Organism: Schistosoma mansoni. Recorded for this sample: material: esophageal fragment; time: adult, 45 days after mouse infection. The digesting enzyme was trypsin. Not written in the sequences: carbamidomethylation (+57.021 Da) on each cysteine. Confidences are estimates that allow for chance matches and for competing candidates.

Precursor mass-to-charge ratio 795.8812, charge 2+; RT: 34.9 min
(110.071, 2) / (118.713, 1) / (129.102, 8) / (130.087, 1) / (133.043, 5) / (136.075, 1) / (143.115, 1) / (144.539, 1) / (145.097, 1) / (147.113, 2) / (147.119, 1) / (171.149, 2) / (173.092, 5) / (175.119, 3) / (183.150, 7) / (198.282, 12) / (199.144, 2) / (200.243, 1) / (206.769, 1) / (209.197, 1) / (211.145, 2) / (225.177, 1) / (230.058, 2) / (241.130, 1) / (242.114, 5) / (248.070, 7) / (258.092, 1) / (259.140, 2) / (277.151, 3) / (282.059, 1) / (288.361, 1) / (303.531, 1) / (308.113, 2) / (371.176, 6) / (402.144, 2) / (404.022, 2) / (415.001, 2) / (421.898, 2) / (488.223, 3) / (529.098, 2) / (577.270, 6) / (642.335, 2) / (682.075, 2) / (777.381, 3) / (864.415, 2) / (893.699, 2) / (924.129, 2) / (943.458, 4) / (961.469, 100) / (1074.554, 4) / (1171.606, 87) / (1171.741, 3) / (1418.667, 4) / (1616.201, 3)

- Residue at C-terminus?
  Arginine, written R.

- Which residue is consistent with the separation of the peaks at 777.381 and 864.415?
  Gap: 87.034 | Match: serine (S) | Residue mass: 87.032

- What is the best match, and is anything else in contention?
    ATSCPLPSSLSNNSR (secure, 99%)

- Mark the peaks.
  175.119 (y1+), 577.270 (y5+), 777.381 (y7+), 864.415 (y8+), 961.469 (y9+), 1074.554 (y10+), 1171.606 (y11+), 1418.667 (y13+), 173.092 (b2+), 943.458 (y9-H2O+), 242.114 (b3-H2O+), 402.144 (b4-H2O+), 145.097 (a2+), 183.150 (internal PL-CO), 211.145 (internal PL), 230.058 (internal SC-H2O), 248.070 (internal SC), 258.092 (internal CP), 371.176 (internal CPL), 133.043 (imm(C(cam)))